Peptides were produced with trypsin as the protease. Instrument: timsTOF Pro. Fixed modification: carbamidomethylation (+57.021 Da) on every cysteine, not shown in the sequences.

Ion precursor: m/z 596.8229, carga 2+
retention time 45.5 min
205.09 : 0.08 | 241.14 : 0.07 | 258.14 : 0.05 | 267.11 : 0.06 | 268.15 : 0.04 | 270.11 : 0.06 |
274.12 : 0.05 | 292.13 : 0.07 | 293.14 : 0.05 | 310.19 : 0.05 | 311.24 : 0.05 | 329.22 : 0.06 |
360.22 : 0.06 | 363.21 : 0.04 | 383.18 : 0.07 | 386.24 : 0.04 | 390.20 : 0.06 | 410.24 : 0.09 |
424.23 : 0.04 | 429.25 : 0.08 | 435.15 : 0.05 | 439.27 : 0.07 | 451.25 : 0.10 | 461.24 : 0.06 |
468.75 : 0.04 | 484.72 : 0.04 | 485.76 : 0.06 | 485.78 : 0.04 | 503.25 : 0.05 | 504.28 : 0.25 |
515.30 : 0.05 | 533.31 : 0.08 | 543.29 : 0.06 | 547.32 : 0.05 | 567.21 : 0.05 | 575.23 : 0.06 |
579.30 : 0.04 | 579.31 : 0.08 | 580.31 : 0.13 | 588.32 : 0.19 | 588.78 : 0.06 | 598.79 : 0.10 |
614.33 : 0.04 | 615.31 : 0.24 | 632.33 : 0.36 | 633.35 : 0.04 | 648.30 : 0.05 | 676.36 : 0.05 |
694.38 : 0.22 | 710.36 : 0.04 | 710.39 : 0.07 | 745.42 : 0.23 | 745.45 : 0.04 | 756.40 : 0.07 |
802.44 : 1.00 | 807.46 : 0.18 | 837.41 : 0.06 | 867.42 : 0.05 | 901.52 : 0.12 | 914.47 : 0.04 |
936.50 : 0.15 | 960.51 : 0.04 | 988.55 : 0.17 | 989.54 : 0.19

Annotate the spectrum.
360.22 = y3+ +VNK, 504.28 = y5+ +GS, 632.33 = y6+ +Q, 745.42 = y7+ +L, 802.44 = y8+ +G, 901.52 = y9+ +V, 451.25 = y9++, 988.55 = y10+ +S, 205.09 = b2+ +GF, 292.13 = b3+ +S, 429.25 = y4-H2O+, 614.33 = y6-H2O+, 615.31 = y6-NH3+, 485.76 = y10-H2O++, 274.12 = b3-H2O+, 543.29 = b6-H2O+, 914.47 = b10-H2O+, 989.54 = y10+ M+1

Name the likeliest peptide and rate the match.
1. GFSVGLQGSVNK (99%)

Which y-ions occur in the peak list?
y3, y5, y6, y7, y8, y9 and y10.

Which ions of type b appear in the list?
b2 and b3.